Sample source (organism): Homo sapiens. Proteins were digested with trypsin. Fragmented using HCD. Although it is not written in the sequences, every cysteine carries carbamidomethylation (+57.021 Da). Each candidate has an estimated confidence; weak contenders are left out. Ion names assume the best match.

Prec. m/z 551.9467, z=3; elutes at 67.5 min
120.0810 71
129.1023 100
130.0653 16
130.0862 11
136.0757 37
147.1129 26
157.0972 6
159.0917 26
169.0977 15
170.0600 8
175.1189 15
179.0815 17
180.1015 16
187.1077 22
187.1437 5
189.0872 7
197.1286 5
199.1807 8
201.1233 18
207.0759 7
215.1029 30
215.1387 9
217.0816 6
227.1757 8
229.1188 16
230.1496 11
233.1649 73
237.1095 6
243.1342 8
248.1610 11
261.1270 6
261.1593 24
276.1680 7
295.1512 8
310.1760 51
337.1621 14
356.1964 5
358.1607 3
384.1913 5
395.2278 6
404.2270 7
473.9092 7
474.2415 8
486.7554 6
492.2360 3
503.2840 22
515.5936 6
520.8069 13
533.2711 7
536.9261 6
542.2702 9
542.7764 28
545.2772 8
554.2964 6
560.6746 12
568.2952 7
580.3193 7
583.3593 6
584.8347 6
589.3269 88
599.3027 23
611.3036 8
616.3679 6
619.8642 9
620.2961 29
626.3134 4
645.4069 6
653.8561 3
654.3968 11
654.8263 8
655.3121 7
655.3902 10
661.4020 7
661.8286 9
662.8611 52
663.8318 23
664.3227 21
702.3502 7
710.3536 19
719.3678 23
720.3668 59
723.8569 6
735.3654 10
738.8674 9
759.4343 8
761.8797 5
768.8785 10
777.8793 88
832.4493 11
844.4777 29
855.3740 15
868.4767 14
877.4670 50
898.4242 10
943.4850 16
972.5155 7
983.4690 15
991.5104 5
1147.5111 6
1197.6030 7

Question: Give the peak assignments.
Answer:
147.1129	y_1
248.1610	y_2
395.2278	y_3
611.3036	y_5
855.3740	y_7
983.4690	y_8
492.2360	y_8++
1197.6030	y_10
599.3027	y_10++
663.8318	y_11++
720.3668	y_12++
777.8793	y_13++
215.1029	b_2
129.1023	y_1-H2O
130.0862	y_1-NH3
230.1496	y_2-H2O
654.8263	y_11-H2O++
655.3121	y_11-NH3++
768.8785	y_13-H2O++
310.1760	b_3-H2O
187.1077	a_2
358.1607	DLE internal
120.0810	F immonium

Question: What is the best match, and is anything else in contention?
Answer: VDLETLKEDSEFTK, probability 99%

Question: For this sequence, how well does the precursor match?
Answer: Theoretical m/z = 551.9454, thus error = +2.3 ppm.

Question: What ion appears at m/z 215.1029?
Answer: That peak, m/z 215.1029, is b_2: the first 2 residues (VD), charge 1+.

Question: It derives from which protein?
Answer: Remodeling and spacing factor 1 (RSF1, Q96T23), residues 664 to 677.

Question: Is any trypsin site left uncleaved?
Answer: n = 1; after K7.